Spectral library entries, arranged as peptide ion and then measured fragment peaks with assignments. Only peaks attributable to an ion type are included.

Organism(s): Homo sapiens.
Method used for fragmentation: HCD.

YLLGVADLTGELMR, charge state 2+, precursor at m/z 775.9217
pic 249.161 / 100 a2
pic 1005.506 / 97 y9
pic 934.470 / 68 y8
pic 1161.601 / 68 y11
pic 136.077 / 66 imm(Y)
pic 277.157 / 58 b2
pic 1274.686 / 56 y12
pic 819.440 / 42 y7
pic 706.362 / 40 y6
pic 175.120 / 21 y1
pic 605.307 / 20 y5
pic 284.199 / 12 internal-LLG
Confidence: firm